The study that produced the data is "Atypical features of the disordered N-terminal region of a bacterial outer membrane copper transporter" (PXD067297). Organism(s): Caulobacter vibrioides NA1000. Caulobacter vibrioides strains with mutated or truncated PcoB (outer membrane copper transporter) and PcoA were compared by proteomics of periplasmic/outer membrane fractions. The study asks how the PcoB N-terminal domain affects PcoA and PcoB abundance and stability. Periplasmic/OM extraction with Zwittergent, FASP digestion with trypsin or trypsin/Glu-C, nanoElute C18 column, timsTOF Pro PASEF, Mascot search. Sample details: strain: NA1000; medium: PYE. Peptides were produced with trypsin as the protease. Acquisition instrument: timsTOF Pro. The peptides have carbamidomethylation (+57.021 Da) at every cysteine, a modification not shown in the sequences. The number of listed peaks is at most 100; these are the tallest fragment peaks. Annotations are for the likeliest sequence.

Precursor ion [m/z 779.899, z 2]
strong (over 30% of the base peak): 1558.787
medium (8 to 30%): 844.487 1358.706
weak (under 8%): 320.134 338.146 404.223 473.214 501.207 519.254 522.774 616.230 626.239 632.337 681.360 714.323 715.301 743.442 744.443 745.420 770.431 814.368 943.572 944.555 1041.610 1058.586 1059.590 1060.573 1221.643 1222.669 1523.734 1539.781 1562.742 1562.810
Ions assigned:
  404.22 y4
  519.25 y5 +D
  632.34 y6 +I
  745.42 y7 +L
  844.49 y8 +V
  943.57 y9 +V
  1058.59 y10 +D
  1221.64 y11 +Y
  1358.71 y12 +H
  338.15 b3 +AEH
  501.21 b4 +Y
  616.23 b5 +D
  715.30 b6 +V
  814.37 b7 +V
  320.13 b3-18
  473.21 a4
  1558.79 parent
  1059.59 y10+i
Leading candidate: AEHYDVVLIDTAGR
Match confidence: firm
Modifications: none
Chemical formula: C68H107N19O23
Calculated mass: 1557.7787 Da
Cleavages seen: 9 of 13
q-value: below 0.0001
Neutral mass: 1557.783 Da
Order taken from the database: A1-E2, T11-R14